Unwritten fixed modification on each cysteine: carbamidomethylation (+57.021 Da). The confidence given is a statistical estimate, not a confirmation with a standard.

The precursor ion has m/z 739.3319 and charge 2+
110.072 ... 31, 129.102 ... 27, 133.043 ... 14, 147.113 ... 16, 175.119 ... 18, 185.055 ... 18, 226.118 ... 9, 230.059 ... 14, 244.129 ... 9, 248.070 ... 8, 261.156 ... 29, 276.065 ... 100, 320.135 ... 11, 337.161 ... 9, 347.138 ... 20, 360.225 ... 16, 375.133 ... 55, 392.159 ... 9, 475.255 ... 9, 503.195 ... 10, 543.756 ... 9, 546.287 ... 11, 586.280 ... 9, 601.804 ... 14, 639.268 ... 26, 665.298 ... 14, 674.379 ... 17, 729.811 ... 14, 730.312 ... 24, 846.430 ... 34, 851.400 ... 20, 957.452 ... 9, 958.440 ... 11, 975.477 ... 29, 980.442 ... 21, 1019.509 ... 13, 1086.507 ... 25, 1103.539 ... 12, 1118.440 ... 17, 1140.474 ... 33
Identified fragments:
- y1+ +K, 147.113
- y2+ +N, 261.156
- y3+ +V, 360.225
- y4+ +D, 475.255
- y5+ +A, 546.287
- y6+ +K, 674.379
- y8+ +GD, 846.430
- y9+ +E, 975.477
- y10+ +Q, 1103.539
- y11++ +V, 601.804
- b2+ +CD, 276.065
- b3+ +V, 375.133
- b4+ +Q, 503.195
- b10+, 1118.440
- y1-H2O+, 129.102
- y2-NH3+, 244.129
- y9-H2O+, 957.452
- y9-NH3+, 958.440
- y10-NH3+, 1086.507
- y10-NH3++, 543.756
- a1+, 133.043
- a2+, 248.070
- a3+, 347.138
Proposed sequence: CDVQEGDKADVNK
Reliability: 99%
Theoretical neutral mass: 1476.6515 Da
Precursor error: -1.5 ppm
Explained intensity: 63%
Bond coverage: 10 of 12
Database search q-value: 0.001
Protein match: Aldehyde dehydrogenase (DPMN_143499, A0A9D4GH85)
Protein positions: 45-57
Termini: one end was not made by the enzyme

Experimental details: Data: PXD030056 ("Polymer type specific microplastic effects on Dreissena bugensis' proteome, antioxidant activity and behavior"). The specimen is from Dreissena rostriformis bugensis. Conditions of this sample: material: digestive gland. Digestion protease: trypsin. The instrument in this experiment was Q Exactive HF-X.